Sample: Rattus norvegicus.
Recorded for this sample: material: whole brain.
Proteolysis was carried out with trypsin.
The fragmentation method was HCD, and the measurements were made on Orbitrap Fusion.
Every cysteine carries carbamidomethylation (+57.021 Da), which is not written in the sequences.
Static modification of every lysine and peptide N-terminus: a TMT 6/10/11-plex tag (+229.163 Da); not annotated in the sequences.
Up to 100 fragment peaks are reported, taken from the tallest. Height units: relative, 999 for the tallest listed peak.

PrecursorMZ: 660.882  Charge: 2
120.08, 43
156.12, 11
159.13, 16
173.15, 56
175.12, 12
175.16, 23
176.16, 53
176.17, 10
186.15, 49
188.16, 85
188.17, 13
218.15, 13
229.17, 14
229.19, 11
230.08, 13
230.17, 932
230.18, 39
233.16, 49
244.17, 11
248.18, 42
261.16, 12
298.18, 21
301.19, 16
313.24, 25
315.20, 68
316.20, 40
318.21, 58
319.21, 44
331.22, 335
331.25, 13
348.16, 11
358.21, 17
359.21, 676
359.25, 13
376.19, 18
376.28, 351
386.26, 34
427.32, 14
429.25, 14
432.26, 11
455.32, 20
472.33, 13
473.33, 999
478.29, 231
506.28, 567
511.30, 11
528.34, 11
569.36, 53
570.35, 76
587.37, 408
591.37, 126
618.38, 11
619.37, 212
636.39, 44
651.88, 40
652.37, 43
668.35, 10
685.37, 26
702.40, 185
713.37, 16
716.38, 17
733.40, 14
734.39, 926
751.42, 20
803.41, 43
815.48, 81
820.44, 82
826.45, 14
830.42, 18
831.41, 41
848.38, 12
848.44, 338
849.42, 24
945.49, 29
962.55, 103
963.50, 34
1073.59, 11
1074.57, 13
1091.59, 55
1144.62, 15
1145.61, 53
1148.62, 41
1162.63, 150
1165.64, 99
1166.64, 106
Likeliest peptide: EFIDNPK, 0.99
Mods: only the fixed ones
Formula: C55[13C]8H99N11[15N]2O17
Theoretical neutral mass: 1319.7491 Da
Backbone bonds with an ion: 6 of 6
Precursor neutral mass: 1319.749 Da
Explained peaks: {"473.33": "y2+", "230.17": "cleaved tag", "734.39": "b4+", "359.21": "b1+", "506.28": "b2+", "587.37": "y3+", "376.28": "y1+", "848.44": "b5+", "331.22": "a1+", "478.29": "a2+", "619.37": "b3+", "702.40": "y4+", "591.37": "a3+", "962.55": "y6+", "820.44": "a5+", "815.48": "y5+", "570.35": "y3-NH3+", "569.36": "y3-H2O+", "233.16": "int(FI-CO)", "120.08": "imm(F)", "652.37": "p-NH3++", "831.41": "b5-NH3+", "651.88": "p-H2O++", "945.49": "b6+", "685.37": "y4-NH3+", "455.32": "y2-H2O+", "830.42": "b5-H2O+", "376.19": "int(FID)", "716.38": "b4-H2O+", "230.08": "int(DN)", "359.25": "y1-NH3+", "261.16": "int(FI)"}